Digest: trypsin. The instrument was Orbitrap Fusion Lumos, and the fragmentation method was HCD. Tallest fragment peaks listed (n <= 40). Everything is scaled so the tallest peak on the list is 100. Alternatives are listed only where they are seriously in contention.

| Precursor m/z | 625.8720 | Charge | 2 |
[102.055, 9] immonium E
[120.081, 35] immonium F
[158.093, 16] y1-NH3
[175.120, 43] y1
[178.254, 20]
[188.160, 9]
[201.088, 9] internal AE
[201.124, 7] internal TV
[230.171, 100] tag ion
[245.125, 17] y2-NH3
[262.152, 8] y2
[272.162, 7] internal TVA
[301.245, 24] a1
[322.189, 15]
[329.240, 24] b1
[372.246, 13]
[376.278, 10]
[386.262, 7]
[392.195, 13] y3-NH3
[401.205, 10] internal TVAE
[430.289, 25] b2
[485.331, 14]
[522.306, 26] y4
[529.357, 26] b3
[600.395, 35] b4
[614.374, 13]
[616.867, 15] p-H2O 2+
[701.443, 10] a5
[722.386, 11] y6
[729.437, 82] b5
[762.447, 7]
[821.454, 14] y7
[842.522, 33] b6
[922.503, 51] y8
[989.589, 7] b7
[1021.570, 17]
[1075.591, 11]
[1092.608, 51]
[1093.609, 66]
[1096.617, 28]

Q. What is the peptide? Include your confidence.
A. [TMT6plex]-VTVAELFSR
Reliability: 99%

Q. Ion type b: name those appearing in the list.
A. b1, b2, b3, b4, b5, b6 and b7.

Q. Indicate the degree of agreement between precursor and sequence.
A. Since the calculated m/z is 625.8689, the error works out to +4.9 ppm.

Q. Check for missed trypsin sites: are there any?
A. The peptide contains none.

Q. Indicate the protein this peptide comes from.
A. Major facilitator superfamily MFS_1 (Dhaf_1482, B8FP09), residues 252 to 260.